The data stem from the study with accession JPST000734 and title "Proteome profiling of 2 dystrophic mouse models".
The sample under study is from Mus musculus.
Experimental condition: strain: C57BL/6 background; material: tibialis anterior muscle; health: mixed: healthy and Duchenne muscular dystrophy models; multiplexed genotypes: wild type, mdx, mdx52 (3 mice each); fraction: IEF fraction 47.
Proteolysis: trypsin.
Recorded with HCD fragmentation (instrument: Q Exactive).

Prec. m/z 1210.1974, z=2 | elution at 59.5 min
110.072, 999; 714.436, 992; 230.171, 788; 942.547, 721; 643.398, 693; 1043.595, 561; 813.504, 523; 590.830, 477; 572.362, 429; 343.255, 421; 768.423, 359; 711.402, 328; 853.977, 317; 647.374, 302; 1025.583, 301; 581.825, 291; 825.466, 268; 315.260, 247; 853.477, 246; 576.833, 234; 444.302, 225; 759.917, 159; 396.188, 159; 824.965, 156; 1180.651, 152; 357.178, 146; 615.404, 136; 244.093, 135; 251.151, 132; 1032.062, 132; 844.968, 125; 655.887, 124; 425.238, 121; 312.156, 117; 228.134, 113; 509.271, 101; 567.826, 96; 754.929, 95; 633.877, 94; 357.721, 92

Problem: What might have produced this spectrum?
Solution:
#1 [+229.1629]-LTQAAVETHLQNLGLGGELLL, confident, 99%

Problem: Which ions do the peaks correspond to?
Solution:
* 110.07 = H immonium
* 228.13 = internal-NL
* 230.17 = tag ion
* 244.09 = internal-GGE
* 251.15 = internal-HL
* 315.26 = a1
* 343.26 = b1
* 357.18 = internal-LGGE
* 444.30 = b2
* 572.36 = b3
* 615.40 = a4
* 643.40 = b4
* 647.37 = b10(2+)
* 711.40 = b11(2+)
* 714.44 = b5
* 759.92 = b12-NH3(2+)
* 768.42 = b12(2+)
* 813.50 = b6
* 824.97 = b13(2+)
* 825.47 = b13(2+) 13C
* 844.97 = b14-NH3(2+)
* 853.48 = b14(2+)
* 853.98 = b14(2+) 13C
* 942.55 = b7
* 1025.58 = b8-H2O
* 1043.60 = b8
* 1180.65 = b9

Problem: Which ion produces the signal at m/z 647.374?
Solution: The peak at m/z 647.374 comes from b10(2+), that is, the first 10 residues (LTQAAVETHL), charge 2+.

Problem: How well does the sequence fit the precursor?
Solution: The error is +4.8 ppm, given a calculated m/z of 1210.1915.

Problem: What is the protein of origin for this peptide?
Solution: Atypical kinase COQ8A, mitochondrial (Coq8a, Q60936), residues 18 to 38.